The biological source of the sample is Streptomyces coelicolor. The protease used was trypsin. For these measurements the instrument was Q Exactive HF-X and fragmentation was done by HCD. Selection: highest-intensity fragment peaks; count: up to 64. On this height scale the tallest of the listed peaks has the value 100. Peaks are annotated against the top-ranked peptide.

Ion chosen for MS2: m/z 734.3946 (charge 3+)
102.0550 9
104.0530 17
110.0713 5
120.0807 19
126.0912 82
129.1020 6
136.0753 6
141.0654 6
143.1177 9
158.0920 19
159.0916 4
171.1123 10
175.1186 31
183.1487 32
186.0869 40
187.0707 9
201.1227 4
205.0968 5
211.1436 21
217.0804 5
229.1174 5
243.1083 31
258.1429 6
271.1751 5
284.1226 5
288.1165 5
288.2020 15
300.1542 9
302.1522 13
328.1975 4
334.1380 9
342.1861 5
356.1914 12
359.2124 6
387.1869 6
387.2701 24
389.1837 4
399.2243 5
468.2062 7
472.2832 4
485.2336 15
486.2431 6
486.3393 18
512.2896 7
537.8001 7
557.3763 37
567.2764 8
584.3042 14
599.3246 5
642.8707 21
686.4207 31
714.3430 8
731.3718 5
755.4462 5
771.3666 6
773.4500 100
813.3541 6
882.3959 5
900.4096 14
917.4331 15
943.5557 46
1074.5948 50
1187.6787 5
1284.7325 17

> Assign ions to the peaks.
102.06 is E immonium | 104.05 is M immonium | 120.08 is F immonium | 126.09 is K(ac)-NH3 immonium | 143.12 is K(ac) immonium | 158.09 is a2 | 171.11 is int. GL | 175.12 is y1 | 183.15 is int. PI-CO | 186.09 is b2 | 187.07 is int. GE | 201.12 is int. EV-CO | 205.10 is int. FG | 211.14 is int. PI | 217.08 is int. SE | 229.12 is int. EV | 243.11 is b3 | 258.14 is int. K[+42.0106]S | 271.18 is y2-NH3 | 284.12 is int. GEP | 288.12 is int. SEA | 288.20 is y2 | 300.15 is int. GLE | 302.15 is int. MK[+42.0106] | 328.20 is a4 | 334.14 is int. FGE | 342.19 is int. PIM | 356.19 is b4 | 387.19 is int. K[+42.0106]SE | 387.27 is y3 | 389.18 is int. MK[+42.0106]S | 399.22 is int. GLEV | 468.21 is b5-NH3 | 472.28 is y8++ | 485.23 is b5 | 486.34 is y4 | 512.29 is int. PIMK[+42.0106] | 537.80 is y9++ | 557.38 is y5 | 567.28 is b6-NH3 | 584.30 is b6 | 599.32 is int. PIMK[+42.0106]S | 642.87 is y11++ | 686.42 is y6 | 714.34 is b7-NH3 | 731.37 is b7 | 755.45 is y7-H2O | 771.37 is b8-NH3 | 773.45 is y7 | 900.41 is b9-NH3 | 917.43 is b9 | 943.56 is y8 | 1074.59 is y9 | 1187.68 is y10 | 1284.73 is y11

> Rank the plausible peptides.
NAGLEVFGEPIMK[+42.0106]SEAVVIR
P(correct): 99%
Other possibilities: none in contention

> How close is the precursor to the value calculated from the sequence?
Taking 734.3927 as the calculated m/z, the error equals +2.6 ppm.